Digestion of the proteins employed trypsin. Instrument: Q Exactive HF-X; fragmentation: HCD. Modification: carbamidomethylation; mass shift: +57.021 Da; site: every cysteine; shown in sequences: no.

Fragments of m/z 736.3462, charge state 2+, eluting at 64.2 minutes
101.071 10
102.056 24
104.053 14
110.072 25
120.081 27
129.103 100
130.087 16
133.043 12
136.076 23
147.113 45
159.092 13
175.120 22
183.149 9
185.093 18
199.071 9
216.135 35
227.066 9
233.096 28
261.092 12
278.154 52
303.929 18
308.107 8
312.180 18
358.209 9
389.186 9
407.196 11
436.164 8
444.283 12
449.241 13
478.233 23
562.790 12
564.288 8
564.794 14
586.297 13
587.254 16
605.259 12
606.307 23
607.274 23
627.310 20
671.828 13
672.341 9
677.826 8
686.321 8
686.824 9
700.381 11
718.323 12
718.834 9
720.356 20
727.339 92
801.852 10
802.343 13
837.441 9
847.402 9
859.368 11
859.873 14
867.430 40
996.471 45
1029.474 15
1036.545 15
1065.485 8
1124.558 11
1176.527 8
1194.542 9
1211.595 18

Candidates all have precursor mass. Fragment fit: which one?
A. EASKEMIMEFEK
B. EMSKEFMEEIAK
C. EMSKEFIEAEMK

Option C.

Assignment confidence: 99%
Labelled peaks:
| m/z | ion |
|---|---|
| 147.11 | y1 +K |
| 278.15 | y2 +M |
| 407.20 | y3 +E |
| 478.23 | y4 +A |
| 607.27 | y5 +E |
| 720.36 | y6 +I |
| 867.43 | y7 +F |
| 996.47 | y8 +E |
| 1124.56 | y9 +K |
| 562.79 | y9++ |
| 1211.60 | y10 +S |
| 606.31 | y10++ |
| 671.83 | y11++ +M |
| 261.09 | b2 +EM |
| 605.26 | b5 +SKE |
| 1065.49 | b9 |
| 1194.54 | b10 +E |
| 129.10 | y1-H2O |
| 130.09 | y1-NH3 |
| 389.19 | y3-H2O |
| 587.25 | b5-H2O |
| 847.40 | b7-H2O |
| 1176.53 | b10-H2O |
| 102.06 | a1 |
| 233.10 | a2 |
| 727.34 | prec-H2O++ |
| 216.14 | int SK |
| 104.05 | immonium M |
| 120.08 | immonium F |